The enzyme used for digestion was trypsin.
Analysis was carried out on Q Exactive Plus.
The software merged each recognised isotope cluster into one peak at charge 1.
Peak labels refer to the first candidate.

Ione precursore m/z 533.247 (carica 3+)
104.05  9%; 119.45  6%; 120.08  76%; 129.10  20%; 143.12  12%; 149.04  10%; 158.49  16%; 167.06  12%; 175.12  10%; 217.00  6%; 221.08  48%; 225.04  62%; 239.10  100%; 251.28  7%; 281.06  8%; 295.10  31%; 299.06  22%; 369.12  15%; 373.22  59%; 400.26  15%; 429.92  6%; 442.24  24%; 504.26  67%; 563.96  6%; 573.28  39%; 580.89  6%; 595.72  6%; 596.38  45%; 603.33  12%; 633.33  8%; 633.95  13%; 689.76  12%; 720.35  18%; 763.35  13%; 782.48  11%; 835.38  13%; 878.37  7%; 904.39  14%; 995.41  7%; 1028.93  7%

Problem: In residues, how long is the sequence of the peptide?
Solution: It contains 13 residues.

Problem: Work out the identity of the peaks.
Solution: 175.12 is y1 +R | 373.22 is y3 +PT | 504.26 is y4 +M | 603.33 is y5 +V | 763.35 is y6 +C[Carbamidomethyl] | 878.37 is y7 +D | 442.24 is b4 | 573.28 is b5 +M | 720.35 is b6 +F | 835.38 is b7 +D | 995.41 is b8 +C[Carbamidomethyl] | 104.05 is imm. M | 120.08 is imm. F

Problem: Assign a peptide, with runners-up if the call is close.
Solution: RGIDMFDC[Carbamidomethyl]VMPTR
How sure: 0.99

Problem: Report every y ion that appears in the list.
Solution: y1, y3, y4, y5, y6 and y7.

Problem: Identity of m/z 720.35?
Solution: m/z 720.35 represents b6, namely the first 6 residues (RGIDMF), charge 1+.